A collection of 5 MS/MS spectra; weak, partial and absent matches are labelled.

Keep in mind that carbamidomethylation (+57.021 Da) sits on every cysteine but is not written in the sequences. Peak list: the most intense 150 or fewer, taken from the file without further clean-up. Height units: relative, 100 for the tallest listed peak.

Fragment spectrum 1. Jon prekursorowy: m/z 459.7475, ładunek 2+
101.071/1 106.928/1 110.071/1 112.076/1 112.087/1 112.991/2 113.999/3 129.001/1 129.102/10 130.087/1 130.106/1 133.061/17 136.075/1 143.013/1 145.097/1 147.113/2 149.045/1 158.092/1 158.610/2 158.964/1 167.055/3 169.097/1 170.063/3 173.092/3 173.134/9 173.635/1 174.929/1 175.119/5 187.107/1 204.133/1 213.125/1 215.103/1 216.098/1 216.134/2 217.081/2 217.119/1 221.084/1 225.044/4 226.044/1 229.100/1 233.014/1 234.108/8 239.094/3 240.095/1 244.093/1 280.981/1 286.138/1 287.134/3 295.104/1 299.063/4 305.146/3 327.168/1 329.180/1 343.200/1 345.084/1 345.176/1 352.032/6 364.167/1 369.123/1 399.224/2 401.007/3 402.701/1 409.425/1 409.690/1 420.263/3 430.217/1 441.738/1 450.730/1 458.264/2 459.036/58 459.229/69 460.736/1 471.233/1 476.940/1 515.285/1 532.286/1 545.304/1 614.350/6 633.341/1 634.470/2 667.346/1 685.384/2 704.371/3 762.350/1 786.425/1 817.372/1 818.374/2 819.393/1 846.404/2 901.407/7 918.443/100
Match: SKELGVATN 0.99
Peaks accounted for: y1 = 133.061, y2 = 234.108, b6 = 614.350, y3-H2O = 287.134, y3 = 305.146, b2 = 216.134, b7 = 685.384, y2-NH3 = 217.081, y2-H2O = 216.098, b3 = 345.176, b3-H2O = 327.168, b7^2+ = 343.200, b5 = 515.285

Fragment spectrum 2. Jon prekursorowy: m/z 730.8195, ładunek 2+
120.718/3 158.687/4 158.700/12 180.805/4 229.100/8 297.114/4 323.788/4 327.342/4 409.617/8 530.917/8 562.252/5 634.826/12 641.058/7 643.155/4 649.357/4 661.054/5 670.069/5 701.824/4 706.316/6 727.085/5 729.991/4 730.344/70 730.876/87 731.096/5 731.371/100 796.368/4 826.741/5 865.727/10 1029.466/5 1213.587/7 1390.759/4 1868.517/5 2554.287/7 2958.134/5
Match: ENSTLDVECHEK 0.60
Peaks accounted for: y8 = 1029.466

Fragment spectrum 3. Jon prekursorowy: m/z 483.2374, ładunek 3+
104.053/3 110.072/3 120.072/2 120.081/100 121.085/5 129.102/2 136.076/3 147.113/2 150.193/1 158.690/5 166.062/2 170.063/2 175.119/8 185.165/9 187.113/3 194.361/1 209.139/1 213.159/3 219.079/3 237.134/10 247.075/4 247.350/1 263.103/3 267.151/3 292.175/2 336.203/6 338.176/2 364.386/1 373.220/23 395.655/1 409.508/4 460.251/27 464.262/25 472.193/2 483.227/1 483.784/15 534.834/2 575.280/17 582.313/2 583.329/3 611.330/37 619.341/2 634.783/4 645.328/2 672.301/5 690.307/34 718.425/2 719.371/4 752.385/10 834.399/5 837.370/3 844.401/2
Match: VHVQFFDDSPTR 0.99
Peaks accounted for: imm(F) = 120.081, b5 = 611.330, y6 = 690.307, y4 = 460.251, b4 = 464.262, y3 = 373.220, y5 = 575.280, b2 = 237.134, y1 = 175.119, b3 = 336.203, imm(F) 13C = 121.085, y6-H2O = 672.301, y7 = 837.370, int(FD) = 263.103, imm(H) = 110.072, y3^2+ = 187.113, a2 = 209.139

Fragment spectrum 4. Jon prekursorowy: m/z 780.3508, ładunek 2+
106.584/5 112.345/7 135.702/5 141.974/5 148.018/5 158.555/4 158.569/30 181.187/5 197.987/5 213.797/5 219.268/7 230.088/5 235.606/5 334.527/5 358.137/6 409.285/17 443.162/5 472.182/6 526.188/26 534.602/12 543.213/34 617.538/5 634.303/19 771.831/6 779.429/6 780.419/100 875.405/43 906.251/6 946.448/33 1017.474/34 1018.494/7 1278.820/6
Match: [+42.0106]-SGNGNAAATAEENSPK 0.90
Peaks accounted for: y8 = 875.405, y10 = 1017.474, b6 = 543.213, y9 = 946.448, b6-NH3 = 526.188, p-NH3^2+ = 771.831, b4 = 358.137, b5 = 472.182

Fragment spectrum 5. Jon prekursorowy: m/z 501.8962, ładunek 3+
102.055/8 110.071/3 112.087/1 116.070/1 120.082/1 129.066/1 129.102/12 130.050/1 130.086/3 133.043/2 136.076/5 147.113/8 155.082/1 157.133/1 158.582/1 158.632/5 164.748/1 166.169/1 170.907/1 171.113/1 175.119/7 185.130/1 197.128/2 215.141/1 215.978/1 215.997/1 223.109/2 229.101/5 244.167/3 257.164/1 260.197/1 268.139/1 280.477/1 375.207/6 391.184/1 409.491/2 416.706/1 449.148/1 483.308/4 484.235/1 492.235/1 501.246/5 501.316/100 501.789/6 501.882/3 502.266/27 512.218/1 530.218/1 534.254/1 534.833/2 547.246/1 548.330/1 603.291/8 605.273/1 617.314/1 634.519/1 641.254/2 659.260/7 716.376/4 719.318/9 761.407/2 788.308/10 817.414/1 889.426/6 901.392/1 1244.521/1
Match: EREDEELNNPMK 0.99
Peaks accounted for: y1-H2O = 129.102, b6 = 788.308, y1 = 147.113, y5 = 603.291, a1 = 102.055, b5 = 659.260, y3 = 375.207, y6 = 716.376, y1-NH3 = 130.086, b5-H2O = 641.254, b7 = 901.392, b4-H2O = 512.218, b4 = 530.218, imm(R-NH3) = 112.087, b2-H2O = 268.139

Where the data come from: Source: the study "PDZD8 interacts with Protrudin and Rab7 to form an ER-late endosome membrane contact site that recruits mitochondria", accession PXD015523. The sample originates from Homo sapiens. Cleavage enzyme: trypsin. Instrument: Q Exactive Plus. The software merged each recognised isotope cluster into one peak at charge 1.